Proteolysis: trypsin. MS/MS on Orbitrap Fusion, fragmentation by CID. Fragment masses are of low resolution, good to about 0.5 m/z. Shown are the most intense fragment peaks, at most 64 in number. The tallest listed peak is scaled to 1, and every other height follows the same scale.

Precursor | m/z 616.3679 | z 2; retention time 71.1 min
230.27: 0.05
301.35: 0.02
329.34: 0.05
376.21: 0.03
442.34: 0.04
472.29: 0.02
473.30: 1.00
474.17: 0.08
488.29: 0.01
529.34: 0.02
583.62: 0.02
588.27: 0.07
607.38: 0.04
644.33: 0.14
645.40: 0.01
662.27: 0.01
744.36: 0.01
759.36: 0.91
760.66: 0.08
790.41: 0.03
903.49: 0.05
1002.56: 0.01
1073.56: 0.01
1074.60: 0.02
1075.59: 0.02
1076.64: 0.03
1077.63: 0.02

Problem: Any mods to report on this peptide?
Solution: Yes. Present: a TMT 6/10/11-plex tag on the N-terminus and a TMT 6/10/11-plex tag on K7.

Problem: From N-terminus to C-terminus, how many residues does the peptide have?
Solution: A total of 7 residues.

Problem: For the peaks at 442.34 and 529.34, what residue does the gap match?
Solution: The separation is 87.00, consistent with serine (S) at residue mass 87.03.

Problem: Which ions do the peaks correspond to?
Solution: 473.30 = y2 | 759.36 = b5 | 644.33 = b4 | 474.17 = y2 isotope | 588.27 = y3 | 329.34 = b1 | 903.49 = y6 | 442.34 = b2 | 607.38 = p-H2O++ | 790.41 = y5 | 376.21 = y1 | 301.35 = a1 | 529.34 = b3 | 645.40 = b4 isotope

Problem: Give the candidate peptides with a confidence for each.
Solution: (+229.16)-VLSDDPK(+229.16)
Conf.: 99%
Runners-up: none close

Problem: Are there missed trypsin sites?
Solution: None present.

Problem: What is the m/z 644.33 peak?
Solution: The m/z 644.33 peak is b4, meaning the first 4 residues (VLSD), charge 1+.